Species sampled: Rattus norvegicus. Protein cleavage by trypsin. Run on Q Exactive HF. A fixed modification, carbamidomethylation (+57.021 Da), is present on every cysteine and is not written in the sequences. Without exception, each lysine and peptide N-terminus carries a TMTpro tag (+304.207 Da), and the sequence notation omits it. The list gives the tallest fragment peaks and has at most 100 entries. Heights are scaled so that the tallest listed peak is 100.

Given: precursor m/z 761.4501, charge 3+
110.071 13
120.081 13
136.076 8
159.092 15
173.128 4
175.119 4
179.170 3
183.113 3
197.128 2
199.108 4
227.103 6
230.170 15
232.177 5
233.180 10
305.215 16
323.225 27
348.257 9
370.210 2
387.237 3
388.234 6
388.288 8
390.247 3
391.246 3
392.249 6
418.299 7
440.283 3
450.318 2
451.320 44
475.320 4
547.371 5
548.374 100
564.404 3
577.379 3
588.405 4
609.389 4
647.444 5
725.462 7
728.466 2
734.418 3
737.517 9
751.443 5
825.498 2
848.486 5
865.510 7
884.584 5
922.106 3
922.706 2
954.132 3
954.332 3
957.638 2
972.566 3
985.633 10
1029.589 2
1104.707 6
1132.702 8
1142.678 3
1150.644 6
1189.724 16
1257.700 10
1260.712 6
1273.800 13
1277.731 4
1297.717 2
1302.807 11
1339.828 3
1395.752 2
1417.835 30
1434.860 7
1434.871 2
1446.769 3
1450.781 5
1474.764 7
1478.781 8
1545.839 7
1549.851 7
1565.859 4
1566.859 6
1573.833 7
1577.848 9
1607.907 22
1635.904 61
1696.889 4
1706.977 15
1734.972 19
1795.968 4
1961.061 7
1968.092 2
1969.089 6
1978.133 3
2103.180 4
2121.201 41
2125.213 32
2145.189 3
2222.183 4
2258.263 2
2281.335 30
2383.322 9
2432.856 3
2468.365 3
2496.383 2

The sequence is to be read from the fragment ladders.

The precursor at m/z 761.4501, charge 3+, has a neutral mass of 2281.328 Da.

y series, reading in from the C-terminus, initial value water plus a proton (19.018):
y1 451.320: +432.302 = K(+304.21)
y2 548.374: +97.054 = P
y3 647.444: +99.070 = V
y? 865.510: +218.066 = a gap that may be A + M(+15.99), or M + S (this step gives no order)
y? 1150.644: +285.134 = a gap that may be E + R, or V + W (this step gives no order)
y? 1297.717: +147.073 = F
y? 1545.839: +248.122 = a gap that may be F + T (this step gives no order)
Spacing between the final y ion and MH+: 736.50 = K(+304.21) with the terminal +304.21

In the b series, reading runs from the N-terminus and begins at a proton (1.007):
b1 737.517: +736.510 = K(+304.21) with the terminal +304.21
b2 884.584: +147.067 = F
b3 985.633: +101.049 = T
b4 1132.702: +147.069 = F
b5 1189.724: +57.022 = G
b6 1302.807: +113.083 = L/I
b7 1417.835: +115.028 = D
b? 1635.904: +218.069 = a gap that may be A + M(+15.99), or M + S (this step gives no order)
b? 1734.972: +99.068 = V
Difference between MH+ less water and the last b ion: 529.35 = a gap that may be K(+304.21) + P (this step gives no order)

That gives KFTFGLD[218.069]VPK; these steps do not settle the rest. L stands for leucine or isoleucine, which have the same mass.

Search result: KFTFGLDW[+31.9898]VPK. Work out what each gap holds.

218.069 = W[+31.9898] (calculated 218.069)
The peptide's calculated mass is 2281.329 Da.

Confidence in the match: highly likely
Peak labels: 451.320 y1 | 548.374 y2 | 647.444 y3 | 865.510 y4 | 1150.644 y7 | 1297.717 y8 | 1545.839 y10 | 737.517 b1 | 884.584 b2 | 985.633 b3 | 1132.702 b4 | 1189.724 b5 | 1302.807 b6 | 1417.835 b7 | 1635.904 b8 | 1734.972 b9 | 848.486 y4-NH3 | 957.638 a3 | 1104.707 a4 | 1607.907 a8 | 1706.977 a9 | 197.128 VP internal | 120.081 Imm-F | 159.092 Imm-W | 305.215 whole tag